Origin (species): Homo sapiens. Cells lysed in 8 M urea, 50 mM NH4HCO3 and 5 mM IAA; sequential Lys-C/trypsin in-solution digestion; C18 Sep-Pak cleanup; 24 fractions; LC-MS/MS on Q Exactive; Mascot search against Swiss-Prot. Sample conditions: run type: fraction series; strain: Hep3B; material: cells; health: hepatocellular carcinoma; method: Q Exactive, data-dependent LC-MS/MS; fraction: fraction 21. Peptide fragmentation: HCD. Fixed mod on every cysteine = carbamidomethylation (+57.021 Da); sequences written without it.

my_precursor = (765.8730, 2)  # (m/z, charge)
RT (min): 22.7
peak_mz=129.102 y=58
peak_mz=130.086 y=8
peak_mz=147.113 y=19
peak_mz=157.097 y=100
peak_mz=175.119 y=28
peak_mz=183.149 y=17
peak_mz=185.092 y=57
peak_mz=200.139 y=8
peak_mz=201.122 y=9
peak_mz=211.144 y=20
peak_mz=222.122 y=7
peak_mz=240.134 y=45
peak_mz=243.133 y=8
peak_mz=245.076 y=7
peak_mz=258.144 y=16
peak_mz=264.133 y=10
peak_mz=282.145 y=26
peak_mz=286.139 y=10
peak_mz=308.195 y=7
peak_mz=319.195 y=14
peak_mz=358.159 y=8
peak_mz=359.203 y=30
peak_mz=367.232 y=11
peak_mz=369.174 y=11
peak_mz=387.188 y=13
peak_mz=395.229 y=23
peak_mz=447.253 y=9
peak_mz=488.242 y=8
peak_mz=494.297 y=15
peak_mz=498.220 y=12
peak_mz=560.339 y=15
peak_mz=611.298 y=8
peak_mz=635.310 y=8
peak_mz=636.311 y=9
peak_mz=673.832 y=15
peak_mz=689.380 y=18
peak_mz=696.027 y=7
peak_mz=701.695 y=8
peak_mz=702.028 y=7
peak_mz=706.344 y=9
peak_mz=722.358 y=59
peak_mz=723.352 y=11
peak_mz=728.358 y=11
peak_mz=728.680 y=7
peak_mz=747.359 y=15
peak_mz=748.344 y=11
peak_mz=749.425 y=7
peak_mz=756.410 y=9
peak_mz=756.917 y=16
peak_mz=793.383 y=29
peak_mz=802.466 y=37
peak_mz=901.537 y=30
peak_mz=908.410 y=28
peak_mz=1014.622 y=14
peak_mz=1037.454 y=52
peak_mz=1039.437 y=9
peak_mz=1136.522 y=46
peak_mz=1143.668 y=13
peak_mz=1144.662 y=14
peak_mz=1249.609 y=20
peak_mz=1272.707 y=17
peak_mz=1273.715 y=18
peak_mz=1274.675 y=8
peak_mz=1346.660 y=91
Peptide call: SPPLVEDSAFEPSR
Certainty: 0.99
Mods: none | Precursor mass error: -3.1 ppm | Bond coverage: 12 of 13 | Taxon: Homo sapiens | Neutral mass: 1529.731 Da
Assigned peaks:
157.097  a2
175.119  y1
183.149  PL-CO internal
185.092  b2
211.144  PL internal
245.076  ED internal
264.133  b3-H2O
282.145  b3
308.195  PPL internal
359.203  y3
367.232  a4
395.229  b4
488.242  y4
494.297  b5
635.310  y5
673.832  y12++
706.344  y6
722.358  y13++
793.383  y7
908.410  y8
1037.454  y9
1136.522  y10
1249.609  y11
1346.660  y12
Likely co-fragmented peptide: EKEELVLELQTAK [z=2] - y1 147.113, b2 258.144, y3 319.195, b3 387.188, y4 447.253, y5 560.339, y6 689.380, y7 802.466, y8 901.537, y9 1014.622, y10 1143.668, y11 1272.707